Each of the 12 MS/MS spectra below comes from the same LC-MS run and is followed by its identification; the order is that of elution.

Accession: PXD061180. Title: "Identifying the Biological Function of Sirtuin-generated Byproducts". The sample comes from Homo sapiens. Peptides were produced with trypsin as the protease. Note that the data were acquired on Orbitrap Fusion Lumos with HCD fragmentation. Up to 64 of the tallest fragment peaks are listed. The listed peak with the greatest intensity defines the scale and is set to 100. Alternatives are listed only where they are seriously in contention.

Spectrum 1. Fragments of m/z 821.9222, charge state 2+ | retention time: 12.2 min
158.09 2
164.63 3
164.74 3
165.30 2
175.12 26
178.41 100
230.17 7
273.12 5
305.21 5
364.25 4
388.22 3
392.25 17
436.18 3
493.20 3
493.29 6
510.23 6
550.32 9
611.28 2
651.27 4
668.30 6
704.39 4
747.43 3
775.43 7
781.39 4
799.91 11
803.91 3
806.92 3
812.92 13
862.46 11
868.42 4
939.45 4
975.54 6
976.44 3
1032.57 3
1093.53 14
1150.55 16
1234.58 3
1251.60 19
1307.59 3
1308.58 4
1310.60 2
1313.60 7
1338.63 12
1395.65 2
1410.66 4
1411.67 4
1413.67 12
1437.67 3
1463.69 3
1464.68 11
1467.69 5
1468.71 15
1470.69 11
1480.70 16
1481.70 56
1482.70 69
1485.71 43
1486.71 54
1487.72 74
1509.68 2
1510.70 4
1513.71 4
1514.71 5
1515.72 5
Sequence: [TMTpro]-STGPGASLGTGYDR
Confidence in the match: 99%
Not ruled out: none
Peaks accounted for: 158.09 [y1-NH3+]; 175.12 [y1+]; 273.12 [y2-NH3+]; 305.21 [cleaved tag]; 364.25 [a1+]; 392.25 [b1+]; 436.18 [y3-NH3+]; 493.20 [y4-NH3+]; 493.29 [b2+]; 510.23 [y4+]; 550.32 [b3+]; 611.28 [y5+]; 651.27 [y6-NH3+]; 668.30 [y6+]; 704.39 [b5+]; 747.43 [a6+]; 775.43 [b6+]; 781.39 [y7+]; 812.92 [p-H2O++]; 862.46 [b7+]; 868.42 [y8+]; 939.45 [y9+]; 975.54 [b8+]; 1032.57 [b9+]; 1093.53 [y11+]; 1150.55 [y12+]; 1251.60 [y13+]; 1468.71 [b13+]

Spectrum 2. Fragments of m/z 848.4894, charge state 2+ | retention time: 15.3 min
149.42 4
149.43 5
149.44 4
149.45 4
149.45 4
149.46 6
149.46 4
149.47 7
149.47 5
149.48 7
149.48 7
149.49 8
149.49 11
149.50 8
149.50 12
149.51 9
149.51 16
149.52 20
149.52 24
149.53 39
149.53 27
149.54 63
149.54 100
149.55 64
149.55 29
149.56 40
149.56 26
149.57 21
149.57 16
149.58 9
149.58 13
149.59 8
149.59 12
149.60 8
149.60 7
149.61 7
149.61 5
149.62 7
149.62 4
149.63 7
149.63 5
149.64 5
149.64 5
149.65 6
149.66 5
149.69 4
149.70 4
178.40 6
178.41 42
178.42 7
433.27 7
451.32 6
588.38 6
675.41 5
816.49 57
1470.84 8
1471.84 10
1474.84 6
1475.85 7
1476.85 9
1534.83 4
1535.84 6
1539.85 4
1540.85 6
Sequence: [TMTpro]-QLM[Oxidation]TNLSHK[TMTpro]
Confidence in the match: 90%
Not ruled out: none
Peaks accounted for: 433.27 [b1+]; 451.32 [y1+]; 588.38 [y2+]; 675.41 [y3+]; 816.49 [p-CH4SO++]

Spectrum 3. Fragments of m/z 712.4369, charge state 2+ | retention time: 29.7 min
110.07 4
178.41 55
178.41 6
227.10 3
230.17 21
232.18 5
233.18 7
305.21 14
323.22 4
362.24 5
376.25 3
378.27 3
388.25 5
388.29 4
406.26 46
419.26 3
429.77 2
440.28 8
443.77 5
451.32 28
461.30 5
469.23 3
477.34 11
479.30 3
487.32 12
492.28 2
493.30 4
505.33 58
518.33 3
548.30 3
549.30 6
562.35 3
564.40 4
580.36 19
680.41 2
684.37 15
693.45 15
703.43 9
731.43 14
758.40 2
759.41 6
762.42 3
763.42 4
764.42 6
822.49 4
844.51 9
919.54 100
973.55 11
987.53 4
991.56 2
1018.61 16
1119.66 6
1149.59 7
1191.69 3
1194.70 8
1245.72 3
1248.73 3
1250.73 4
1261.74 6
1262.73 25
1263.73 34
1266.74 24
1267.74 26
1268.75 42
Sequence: [TMTpro]-TVPEIEK[TMTpro]
Confidence in the match: 99%
Not ruled out: none
Peaks accounted for: 227.10 [PE internal]; 305.21 [cleaved tag]; 378.27 [a1+]; 406.26 [b1+]; 451.32 [y1+]; 469.23 [PEIE internal]; 477.34 [a2+]; 487.32 [b2-H2O+]; 505.33 [b2+]; 562.35 [y2-H2O+]; 580.36 [y2+]; 693.45 [y3+]; 703.43 [p-H2O++]; 731.43 [b4+]; 822.49 [y4+]; 844.51 [b5+]; 919.54 [y5+]; 973.55 [b6+]; 1018.61 [y6+]

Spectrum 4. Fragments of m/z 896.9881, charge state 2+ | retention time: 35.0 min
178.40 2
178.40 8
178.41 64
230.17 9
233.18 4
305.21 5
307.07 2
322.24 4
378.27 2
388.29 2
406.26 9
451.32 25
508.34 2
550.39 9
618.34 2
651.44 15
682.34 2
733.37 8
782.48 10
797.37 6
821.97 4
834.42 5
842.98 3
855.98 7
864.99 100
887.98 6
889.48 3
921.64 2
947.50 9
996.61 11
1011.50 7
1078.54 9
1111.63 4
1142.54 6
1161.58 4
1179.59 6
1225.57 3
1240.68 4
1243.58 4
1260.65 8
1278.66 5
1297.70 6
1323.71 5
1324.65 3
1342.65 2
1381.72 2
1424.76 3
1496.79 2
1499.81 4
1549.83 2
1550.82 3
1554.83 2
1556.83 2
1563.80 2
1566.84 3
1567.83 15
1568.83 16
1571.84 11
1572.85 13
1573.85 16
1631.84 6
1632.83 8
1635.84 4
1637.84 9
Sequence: [TMTpro]-TM[Oxidation]EDTLMTVK[TMTpro]
Confidence in the match: 99%
Not ruled out: none
Peaks accounted for: 305.21 [cleaved tag]; 378.27 [a1+]; 406.26 [b1+]; 451.32 [y1+]; 550.39 [y2+]; 618.34 [b3-CH4SO+]; 651.44 [y3+]; 682.34 [b3+]; 733.37 [b4-CH4SO+]; 782.48 [y4+]; 797.37 [b4+]; 834.42 [b5-CH4SO+]; 864.99 [p-CH4SO++]; 887.98 [p-H2O++]; 947.50 [b6-CH4SO+]; 996.61 [y6+]; 1011.50 [b6+]; 1078.54 [b7-CH4SO+]; 1111.63 [y7+]; 1142.54 [b7+]; 1179.59 [b8-CH4SO+]; 1225.57 [b8-H2O+]; 1240.68 [y8+]; 1243.58 [b8+]; 1278.66 [b9-CH4SO+]; 1323.71 [y9-CH4SO+]; 1324.65 [b9-H2O+]; 1342.65 [b9+]

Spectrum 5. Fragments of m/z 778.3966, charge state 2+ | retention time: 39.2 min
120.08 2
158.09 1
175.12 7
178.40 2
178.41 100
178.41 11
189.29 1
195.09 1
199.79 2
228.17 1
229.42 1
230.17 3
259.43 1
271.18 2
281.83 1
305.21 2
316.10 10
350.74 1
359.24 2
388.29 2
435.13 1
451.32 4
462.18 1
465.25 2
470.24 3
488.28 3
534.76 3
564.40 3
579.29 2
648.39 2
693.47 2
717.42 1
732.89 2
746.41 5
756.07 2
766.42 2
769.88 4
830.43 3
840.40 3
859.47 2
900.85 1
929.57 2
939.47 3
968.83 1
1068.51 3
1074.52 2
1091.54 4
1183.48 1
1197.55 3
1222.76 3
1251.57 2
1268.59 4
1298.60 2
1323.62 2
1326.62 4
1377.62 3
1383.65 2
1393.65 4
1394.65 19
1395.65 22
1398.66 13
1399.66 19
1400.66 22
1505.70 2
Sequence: [TMTpro]-C[Carbamidomethyl]NFNVEEALR
Confidence in the match: 90%
Not ruled out: none
Peaks accounted for: 120.08 [imm(F)]; 158.09 [y1-NH3+]; 175.12 [y1+]; 271.18 [y2-NH3+]; 305.21 [cleaved tag]; 359.24 [y3+]; 465.25 [b1+]; 488.28 [y4+]; 579.29 [b2+]; 769.88 [p-NH3++]; 830.43 [y7+]; 840.40 [b4+]; 939.47 [b5+]; 1068.51 [b6+]; 1074.52 [y9-NH3+]; 1091.54 [y9+]; 1197.55 [b7+]; 1251.57 [b8-NH3+]; 1268.59 [b8+]

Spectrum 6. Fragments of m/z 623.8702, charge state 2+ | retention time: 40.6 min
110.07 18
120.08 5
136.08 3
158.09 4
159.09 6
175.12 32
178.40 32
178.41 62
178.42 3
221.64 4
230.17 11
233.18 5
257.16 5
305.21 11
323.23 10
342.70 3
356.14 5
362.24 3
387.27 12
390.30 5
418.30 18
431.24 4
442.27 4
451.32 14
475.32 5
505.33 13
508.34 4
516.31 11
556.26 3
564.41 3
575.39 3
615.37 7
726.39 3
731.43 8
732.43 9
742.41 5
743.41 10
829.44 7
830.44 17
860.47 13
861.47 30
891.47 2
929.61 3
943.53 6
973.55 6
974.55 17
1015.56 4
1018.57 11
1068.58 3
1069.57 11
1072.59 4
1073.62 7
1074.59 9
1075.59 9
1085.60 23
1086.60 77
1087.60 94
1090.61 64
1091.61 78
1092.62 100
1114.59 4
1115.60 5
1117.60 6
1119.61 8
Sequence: [TMTpro]-LSPEELVR
Confidence in the match: 90%
Not ruled out: none
Peaks accounted for: 158.09 [y1-NH3+]; 175.12 [y1+]; 257.16 [y2-NH3+]; 305.21 [cleaved tag]; 387.27 [y3+]; 390.30 [a1+]; 418.30 [b1+]; 505.33 [b2+]; 516.31 [y4+]; 731.43 [b4+]; 742.41 [y6+]; 829.44 [y7+]; 860.47 [b5+]; 973.55 [b6+]

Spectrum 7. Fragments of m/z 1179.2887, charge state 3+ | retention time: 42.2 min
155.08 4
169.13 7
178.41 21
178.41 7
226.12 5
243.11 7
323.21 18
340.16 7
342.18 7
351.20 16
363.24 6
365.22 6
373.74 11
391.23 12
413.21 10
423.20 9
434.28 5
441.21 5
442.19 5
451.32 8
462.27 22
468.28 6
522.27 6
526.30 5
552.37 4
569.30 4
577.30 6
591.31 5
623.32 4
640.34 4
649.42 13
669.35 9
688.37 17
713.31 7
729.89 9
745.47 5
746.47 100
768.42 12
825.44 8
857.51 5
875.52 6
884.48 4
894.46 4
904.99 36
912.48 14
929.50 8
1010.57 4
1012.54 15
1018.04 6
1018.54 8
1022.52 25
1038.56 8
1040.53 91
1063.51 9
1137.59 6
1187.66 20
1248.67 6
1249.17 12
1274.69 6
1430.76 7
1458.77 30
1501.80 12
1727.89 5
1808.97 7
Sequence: [TMTpro]-YGGSVGSQPPPVAPEPGPVPSSPSQEPPTK[TMTpro]
Confidence in the match: 99%
Not ruled out: none
Peaks accounted for: 155.08 [PG internal]; 226.12 [QP internal]; 351.20 [PGPV internal]; 365.22 [PPVA internal]; 373.74 [y4++]; 391.23 [PPPV internal]; 442.19 [PSQE internal]; 451.32 [y1+]; 462.27 [PPPVA internal]; 468.28 [b1+]; 552.37 [y2+]; 577.30 [PEPGPV internal]; 591.31 [PPVAPE internal]; 649.42 [y3+]; 669.35 [b4+]; 729.89 [y11++]; 746.47 [y4+]; 768.42 [b5+]; 825.44 [b6+]; 857.51 [y5-H2O+]; 875.52 [y5+]; 884.48 [a7+]; 894.46 [b7-H2O+]; 904.99 [y15++]; 912.48 [b7+]; 1012.54 [a8+]; 1018.04 [y17++]; 1018.54 [y17++ isotope]; 1022.52 [b8-H2O+]; 1040.53 [b8+]; 1137.59 [b9+]; 1187.66 [y8+]; 1248.67 [y22++]; 1249.17 [y22++ isotope]; 1274.69 [y9+]; 1430.76 [b12+]; 1458.77 [y11+]; 1501.80 [b13+]; 1727.89 [b15+]; 1808.97 [y15+]

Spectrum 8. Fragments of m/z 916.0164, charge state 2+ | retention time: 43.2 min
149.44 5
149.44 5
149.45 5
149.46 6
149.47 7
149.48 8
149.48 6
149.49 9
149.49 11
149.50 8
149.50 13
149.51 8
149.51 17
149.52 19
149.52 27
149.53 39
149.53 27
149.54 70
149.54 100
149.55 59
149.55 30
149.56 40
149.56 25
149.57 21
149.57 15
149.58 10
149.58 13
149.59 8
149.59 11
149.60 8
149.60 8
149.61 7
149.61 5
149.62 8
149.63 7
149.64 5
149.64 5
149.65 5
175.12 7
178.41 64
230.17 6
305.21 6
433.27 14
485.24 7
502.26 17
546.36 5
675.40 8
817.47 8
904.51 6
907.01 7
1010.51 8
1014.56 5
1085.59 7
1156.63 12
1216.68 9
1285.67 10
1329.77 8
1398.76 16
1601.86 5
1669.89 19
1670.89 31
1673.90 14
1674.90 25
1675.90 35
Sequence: [TMTpro]-QLEAASLQAIPTER
Confidence in the match: 90%
Not ruled out: none
Peaks accounted for: 175.12 [y1+]; 305.21 [cleaved tag]; 433.27 [b1+]; 485.24 [y4-NH3+]; 502.26 [y4+]; 546.36 [b2+]; 675.40 [b3+]; 817.47 [b5+]; 904.51 [b6+]; 907.01 [p-H2O++]; 1014.56 [y9+]; 1085.59 [y10+]; 1156.63 [y11+]; 1216.68 [b9+]; 1285.67 [y12+]; 1329.77 [b10+]; 1398.76 [y13+]

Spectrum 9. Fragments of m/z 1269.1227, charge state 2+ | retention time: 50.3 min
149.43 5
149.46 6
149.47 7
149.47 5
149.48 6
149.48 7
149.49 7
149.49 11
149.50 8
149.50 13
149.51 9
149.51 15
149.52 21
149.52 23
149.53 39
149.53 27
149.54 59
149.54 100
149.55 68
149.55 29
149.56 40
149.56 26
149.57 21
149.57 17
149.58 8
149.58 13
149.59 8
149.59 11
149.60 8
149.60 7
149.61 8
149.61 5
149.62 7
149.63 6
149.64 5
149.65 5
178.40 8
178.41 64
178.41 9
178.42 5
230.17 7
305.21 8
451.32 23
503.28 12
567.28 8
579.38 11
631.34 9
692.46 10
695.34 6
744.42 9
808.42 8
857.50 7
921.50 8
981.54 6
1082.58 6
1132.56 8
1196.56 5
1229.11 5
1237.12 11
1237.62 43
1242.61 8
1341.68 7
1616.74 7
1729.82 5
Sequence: [TMTpro]-M[Oxidation]DAGIIC[Carbamidomethyl]DVC[Carbamidomethyl]TC[Carbamidomethyl]ELQK[TMTpro]
Confidence in the match: 90%
Not ruled out: none
Peaks accounted for: 305.21 [cleaved tag]; 451.32 [y1+]; 503.28 [b2-CH4SO+]; 567.28 [b2+]; 579.38 [y2+]; 631.34 [b4-CH4SO+]; 692.46 [y3+]; 695.34 [b4+]; 744.42 [b5-CH4SO+]; 808.42 [b5+]; 857.50 [b6-CH4SO+]; 921.50 [b6+]; 981.54 [y5+]; 1082.58 [y6+]; 1132.56 [b8-CH4SO+]; 1196.56 [b8+]; 1237.12 [p-CH4SO++]; 1242.61 [y7+]; 1341.68 [y8+]; 1616.74 [y10+]; 1729.82 [y11+]

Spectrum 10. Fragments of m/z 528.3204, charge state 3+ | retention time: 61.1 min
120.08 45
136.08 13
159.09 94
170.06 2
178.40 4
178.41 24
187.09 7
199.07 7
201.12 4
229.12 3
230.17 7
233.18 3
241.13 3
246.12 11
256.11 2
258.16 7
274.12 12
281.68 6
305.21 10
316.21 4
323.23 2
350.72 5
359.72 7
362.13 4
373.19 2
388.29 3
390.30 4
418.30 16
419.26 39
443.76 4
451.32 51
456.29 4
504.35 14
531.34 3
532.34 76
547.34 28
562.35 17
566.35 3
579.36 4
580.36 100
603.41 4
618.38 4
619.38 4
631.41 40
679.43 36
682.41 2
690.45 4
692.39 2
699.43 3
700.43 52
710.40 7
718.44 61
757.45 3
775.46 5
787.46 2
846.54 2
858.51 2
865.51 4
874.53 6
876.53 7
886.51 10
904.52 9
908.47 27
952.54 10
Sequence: [TMTpro]-NIVSWVEK[TMTpro]
Confidence in the match: 99%
Not ruled out: none
Peaks accounted for: 159.09 [imm(W)]; 201.12 [VE-CO internal]; 229.12 [VE internal]; 246.12 [SW-CO internal]; 256.11 [SW-H2O internal]; 274.12 [SW internal]; 281.68 [y2-H2O++]; 305.21 [cleaved tag]; 373.19 [VSW internal]; 419.26 [b1+]; 451.32 [y1+]; 504.35 [a2+]; 532.34 [b2+]; 562.35 [y2-H2O+]; 580.36 [y2+]; 603.41 [a3+]; 631.41 [b3+]; 679.43 [y3+]; 690.45 [a4+]; 700.43 [b4-H2O+]; 718.44 [b4+]; 865.51 [y4+]; 876.53 [a5+]; 886.51 [b5-H2O+]; 904.52 [b5+]; 952.54 [y5+]

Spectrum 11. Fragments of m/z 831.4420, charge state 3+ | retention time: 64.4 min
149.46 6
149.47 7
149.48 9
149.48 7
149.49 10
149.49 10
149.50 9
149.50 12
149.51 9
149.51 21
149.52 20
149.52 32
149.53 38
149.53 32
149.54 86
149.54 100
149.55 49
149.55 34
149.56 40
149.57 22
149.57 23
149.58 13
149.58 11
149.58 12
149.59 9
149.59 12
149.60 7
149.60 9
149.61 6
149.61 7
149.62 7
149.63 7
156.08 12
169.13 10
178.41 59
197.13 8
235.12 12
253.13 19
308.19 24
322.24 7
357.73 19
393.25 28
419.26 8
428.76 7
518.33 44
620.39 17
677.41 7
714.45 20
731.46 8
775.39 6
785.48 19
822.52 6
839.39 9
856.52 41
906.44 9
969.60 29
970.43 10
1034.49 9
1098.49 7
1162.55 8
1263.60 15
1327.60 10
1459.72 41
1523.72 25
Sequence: [TMTpro]-NVPVAALPVTQQMTEM[Oxidation]SISR
Confidence in the match: 95%
Not ruled out: none
Peaks accounted for: 419.26 [b1+]; 518.33 [b2+]; 714.45 [b4+]; 775.39 [y7-CH4SO+]; 785.48 [b5+]; 839.39 [y7+]; 856.52 [b6+]; 906.44 [y8-CH4SO+]; 969.60 [b7+]; 970.43 [y8+]; 1034.49 [y9-CH4SO+]; 1098.49 [y9+]; 1162.55 [y10-CH4SO+]; 1263.60 [y11-CH4SO+]; 1327.60 [y11+]; 1459.72 [y13-CH4SO+]; 1523.72 [y13+]

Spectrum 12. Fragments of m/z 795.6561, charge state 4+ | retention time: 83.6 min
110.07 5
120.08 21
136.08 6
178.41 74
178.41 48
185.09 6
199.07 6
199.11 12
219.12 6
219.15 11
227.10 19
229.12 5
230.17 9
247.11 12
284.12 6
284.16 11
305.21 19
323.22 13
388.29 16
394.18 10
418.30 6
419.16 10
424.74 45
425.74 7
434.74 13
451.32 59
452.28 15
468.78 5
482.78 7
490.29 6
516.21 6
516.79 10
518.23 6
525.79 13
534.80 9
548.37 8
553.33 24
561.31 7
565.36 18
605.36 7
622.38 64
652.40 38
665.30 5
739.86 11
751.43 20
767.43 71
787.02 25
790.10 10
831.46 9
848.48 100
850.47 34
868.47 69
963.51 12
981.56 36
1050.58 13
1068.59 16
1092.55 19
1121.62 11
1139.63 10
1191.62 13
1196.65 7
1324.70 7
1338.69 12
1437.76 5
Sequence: [TMTpro]-FTVDTISAGQGDVM[Oxidation]VFVEDPEGNK[TMTpro]
Confidence in the match: 99%
Not ruled out: none
Peaks accounted for: 120.08 [imm(F)]; 199.11 [PE-CO internal]; 219.12 [VM[Oxidation]-CO internal]; 227.10 [PE internal]; 229.12 [VE internal]; 247.11 [VM[Oxidation] internal]; 284.12 [PEG internal]; 305.21 [cleaved tag]; 394.18 [M[Oxidation]VF internal]; 419.16 [GDVM[Oxidation] internal]; 424.74 [y5++]; 451.32 [y1+]; 452.28 [b1+]; 553.33 [b2+]; 565.36 [y2+]; 605.36 [y3-NH3+]; 622.38 [y3+]; 652.40 [b3+]; 751.43 [y4+]; 767.43 [b4+]; 831.46 [y5-NH3+]; 848.48 [y5+]; 850.47 [b5-H2O+]; 868.47 [b5+]; 963.51 [y6+]; 981.56 [b6+]; 1050.58 [b7-H2O+]; 1068.59 [b7+]; 1092.55 [y7+]; 1121.62 [b8-H2O+]; 1139.63 [b8+]; 1191.62 [y8+]; 1196.65 [b9+]; 1324.70 [b10+]; 1338.69 [y9+]; 1437.76 [y10+]